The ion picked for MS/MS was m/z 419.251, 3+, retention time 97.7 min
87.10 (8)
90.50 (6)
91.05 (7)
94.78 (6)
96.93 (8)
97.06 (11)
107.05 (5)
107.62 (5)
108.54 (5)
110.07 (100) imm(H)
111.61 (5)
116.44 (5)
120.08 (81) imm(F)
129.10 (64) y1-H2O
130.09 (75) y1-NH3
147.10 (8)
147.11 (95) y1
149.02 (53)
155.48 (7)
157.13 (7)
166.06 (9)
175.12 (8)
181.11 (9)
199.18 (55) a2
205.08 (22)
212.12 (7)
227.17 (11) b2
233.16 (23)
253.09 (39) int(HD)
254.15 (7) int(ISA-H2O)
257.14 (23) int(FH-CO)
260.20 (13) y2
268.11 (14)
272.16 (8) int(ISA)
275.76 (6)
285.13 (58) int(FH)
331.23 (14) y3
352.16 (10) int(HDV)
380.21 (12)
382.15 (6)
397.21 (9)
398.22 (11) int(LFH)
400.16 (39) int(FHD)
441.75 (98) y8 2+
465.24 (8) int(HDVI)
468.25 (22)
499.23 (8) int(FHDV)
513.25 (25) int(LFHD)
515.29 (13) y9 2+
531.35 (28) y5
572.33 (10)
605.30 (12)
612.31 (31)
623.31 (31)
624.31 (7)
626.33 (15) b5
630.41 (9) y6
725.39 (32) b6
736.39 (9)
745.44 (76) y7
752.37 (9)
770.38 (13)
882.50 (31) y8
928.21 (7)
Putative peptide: ILFHDVISAIK, probability 99%
Chemical formula: C60H98N14O15; Calculated mass: 1254.7336 Da; Observed mass: 1254.731 Da

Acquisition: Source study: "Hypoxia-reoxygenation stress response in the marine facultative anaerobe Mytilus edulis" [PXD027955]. Organism: Mytilus edulis. Sample conditions: material: digestive gland mitochondria; extract: phosphoprotein enrichment; treatment: normoxic control. Protease for the digest: trypsin. Spectrometer: Q Exactive.